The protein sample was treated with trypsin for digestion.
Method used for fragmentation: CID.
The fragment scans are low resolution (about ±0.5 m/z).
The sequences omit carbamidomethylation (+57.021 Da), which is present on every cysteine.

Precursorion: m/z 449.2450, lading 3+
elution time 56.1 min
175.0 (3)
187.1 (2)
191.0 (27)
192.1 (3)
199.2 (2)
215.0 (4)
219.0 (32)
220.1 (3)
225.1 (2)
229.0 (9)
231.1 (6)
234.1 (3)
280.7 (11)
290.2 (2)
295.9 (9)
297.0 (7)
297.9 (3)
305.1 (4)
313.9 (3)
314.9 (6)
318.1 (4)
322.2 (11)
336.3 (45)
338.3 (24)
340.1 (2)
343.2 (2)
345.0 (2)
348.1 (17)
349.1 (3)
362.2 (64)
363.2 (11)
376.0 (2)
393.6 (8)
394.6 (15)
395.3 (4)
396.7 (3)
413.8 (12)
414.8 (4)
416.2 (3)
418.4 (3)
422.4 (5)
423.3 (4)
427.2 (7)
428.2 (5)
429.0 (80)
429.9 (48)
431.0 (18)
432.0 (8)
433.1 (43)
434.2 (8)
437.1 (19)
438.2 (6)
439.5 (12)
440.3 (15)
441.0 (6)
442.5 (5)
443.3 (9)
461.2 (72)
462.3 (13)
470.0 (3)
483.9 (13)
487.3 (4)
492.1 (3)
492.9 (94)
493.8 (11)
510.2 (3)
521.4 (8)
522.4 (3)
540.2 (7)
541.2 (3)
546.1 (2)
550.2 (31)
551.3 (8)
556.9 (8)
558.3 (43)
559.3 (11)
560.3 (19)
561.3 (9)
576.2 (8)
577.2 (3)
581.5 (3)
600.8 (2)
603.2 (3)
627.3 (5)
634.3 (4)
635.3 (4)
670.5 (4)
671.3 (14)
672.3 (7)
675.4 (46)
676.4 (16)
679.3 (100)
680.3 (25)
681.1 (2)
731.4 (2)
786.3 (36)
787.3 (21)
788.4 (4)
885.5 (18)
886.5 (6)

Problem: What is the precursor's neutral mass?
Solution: 1344.713 Da, found by subtracting 1.00728 from the m/z and multiplying the difference by 3.

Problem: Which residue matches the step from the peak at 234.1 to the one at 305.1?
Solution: A difference of 71.0 is observed; it matches alanine (A), residue mass 71.0.

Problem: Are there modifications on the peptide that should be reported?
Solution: None.

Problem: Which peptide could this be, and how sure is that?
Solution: {"VESEILDVVGASK": "99%"}

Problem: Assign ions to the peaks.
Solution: b2 (229.0) | y2 (234.1) | y6²⁺ (280.7) | y3 (305.1) | b6²⁺ (336.3) | y7²⁺ (338.3) | y4 (362.2) | y4+i (363.2) | b7²⁺ (393.6) | b4-H2O (427.2) | y5 (461.2) | y5+i (462.3) | b9-H2O²⁺ (483.9) | b9²⁺ (492.9) | b10²⁺ (521.4) | b5 (558.3) | y6 (560.3) | y6+i (561.3) | b6 (671.3) | b6+i (672.3) | y7 (675.4) | y7+i (676.4) | b7 (786.3) | b7+i (787.3) | b8 (885.5) | b8+i (886.5)

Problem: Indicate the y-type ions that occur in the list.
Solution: y2, y3, y4, y5, y6 and y7.

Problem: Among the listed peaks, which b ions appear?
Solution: b2, b5, b6, b7, b8, b9 and b10.

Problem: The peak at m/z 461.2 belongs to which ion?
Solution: The ion at m/z 461.2 is y5, corresponding to the last 5 residues (VGASK), charge 1+.